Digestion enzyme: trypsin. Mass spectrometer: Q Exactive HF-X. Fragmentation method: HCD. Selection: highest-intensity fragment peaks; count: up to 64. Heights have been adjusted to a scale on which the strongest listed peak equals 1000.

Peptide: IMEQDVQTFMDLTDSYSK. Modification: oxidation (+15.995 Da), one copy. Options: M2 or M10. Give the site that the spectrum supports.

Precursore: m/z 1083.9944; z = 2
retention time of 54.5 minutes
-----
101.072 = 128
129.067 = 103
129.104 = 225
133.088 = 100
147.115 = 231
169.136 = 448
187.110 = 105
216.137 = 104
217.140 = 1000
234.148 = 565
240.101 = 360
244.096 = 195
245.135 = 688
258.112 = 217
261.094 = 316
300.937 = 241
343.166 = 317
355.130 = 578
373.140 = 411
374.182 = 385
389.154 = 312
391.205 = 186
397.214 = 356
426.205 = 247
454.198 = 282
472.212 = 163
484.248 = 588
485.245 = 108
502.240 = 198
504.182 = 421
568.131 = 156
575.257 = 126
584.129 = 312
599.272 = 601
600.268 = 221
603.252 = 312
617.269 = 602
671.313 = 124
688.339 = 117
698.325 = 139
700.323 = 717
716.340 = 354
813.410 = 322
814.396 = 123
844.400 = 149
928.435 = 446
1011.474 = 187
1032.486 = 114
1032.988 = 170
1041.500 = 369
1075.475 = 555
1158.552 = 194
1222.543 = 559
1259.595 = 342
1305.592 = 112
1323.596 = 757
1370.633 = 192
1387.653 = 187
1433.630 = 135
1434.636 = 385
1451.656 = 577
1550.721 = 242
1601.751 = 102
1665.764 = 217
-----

The peptide is IMEQDVQTFM(ox)DLTDSYSK; the site is M10. Modification at M10 explains b(2) at 245.135, b(5) at 617.269 and y(11) at 1323.596; modification at M2 does not.

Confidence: 0.99
Peaks accounted for: 101.072 (imm(Q)) | 129.104 (y(1)-H2O) | 147.115 (y(1)) | 216.137 (y(2)-H2O) | 217.140 (a(2)) | 234.148 (y(2)) | 240.101 (internal EQ-H2O) | 244.096 (internal QD) | 245.135 (b(2)) | 258.112 (internal EQ) | 261.094 (internal ME) | 343.166 (internal QDV) | 355.130 (internal EQD-H2O) | 373.140 (internal EQD) | 374.182 (b(3)) | 389.154 (internal MEQ) | 397.214 (y(3)) | 472.212 (internal EQDV) | 484.248 (y(4)) | 502.240 (b(4)) | 504.182 (internal MEQD) | 599.272 (y(5)) | 617.269 (b(5)) | 688.339 (a(6)) | 698.325 (b(6)-H2O) | 700.323 (y(6)) | 716.340 (b(6)) | 813.410 (y(7)) | 844.400 (b(7)) | 928.435 (y(8)) | 1011.474 (y(9)-CH4SO) | 1075.475 (y(9)) | 1158.552 (y(10)-CH4SO) | 1222.543 (y(10)) | 1259.595 (y(11)-CH4SO) | 1305.592 (y(11)-H2O) | 1323.596 (y(11)) | 1387.653 (y(12)-CH4SO) | 1434.636 (y(12)-NH3) | 1451.656 (y(12)) | 1550.721 (y(13)) | 1601.751 (y(14)-CH4SO) | 1665.764 (y(14))